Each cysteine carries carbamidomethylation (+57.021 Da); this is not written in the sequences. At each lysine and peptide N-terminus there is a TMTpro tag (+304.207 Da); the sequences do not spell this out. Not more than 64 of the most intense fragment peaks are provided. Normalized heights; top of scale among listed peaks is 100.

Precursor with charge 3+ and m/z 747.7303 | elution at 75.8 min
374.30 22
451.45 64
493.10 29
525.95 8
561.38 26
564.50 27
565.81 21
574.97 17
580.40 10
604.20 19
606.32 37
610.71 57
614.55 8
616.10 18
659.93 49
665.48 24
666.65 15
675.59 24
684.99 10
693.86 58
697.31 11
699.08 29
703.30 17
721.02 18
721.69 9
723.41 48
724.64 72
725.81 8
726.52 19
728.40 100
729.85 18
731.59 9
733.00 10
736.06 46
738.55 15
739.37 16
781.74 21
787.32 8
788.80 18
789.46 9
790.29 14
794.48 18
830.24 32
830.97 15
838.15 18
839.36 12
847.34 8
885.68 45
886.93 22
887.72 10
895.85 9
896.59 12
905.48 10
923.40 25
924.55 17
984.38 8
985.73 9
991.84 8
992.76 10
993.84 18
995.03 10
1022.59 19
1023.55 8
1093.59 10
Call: S[+79.9663]PQNLSHAVEETLK (98%)
Mods: phosphorylation on S1
Formula: C82[13C]14H160N21[15N]4O33P
Calculated mass: 2240.1699 Da
Backbone bonds with an ion: 10 of 13
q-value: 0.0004
Residues whose order the peaks leave open: P2-Q3, N4-S6
Assigned peaks:
451.45 y1
525.95 b7-H3PO4++
561.38 b8-H3PO4++
564.50 y2
574.97 b7++
610.71 b8++ or b9-H3PO4++
616.10 y8++
665.48 y3
675.59 b10-H3PO4++
697.31 b3
724.64 b10++
788.80 b11++
794.48 y4
847.34 b13-H3PO4++
885.68 y13++
923.40 y5
1022.59 y6
1023.55 y6 isotope
1093.59 y7

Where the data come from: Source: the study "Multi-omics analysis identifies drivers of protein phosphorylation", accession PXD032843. Origin (species): Mus musculus. Sample conditions: strain: Collaborative Cross strains (mixed in multiplex); material: kidney; treatment: fasted 6 hours; extract: Fe-NTA phosphopeptide enrichment; multiplexed samples: male and female mice of 58 Collaborative Cross strains plus pooled reference. Proteolysis: trypsin. Fragmentation type: CID. Expect fragment mass errors of up to 0.5 m/z.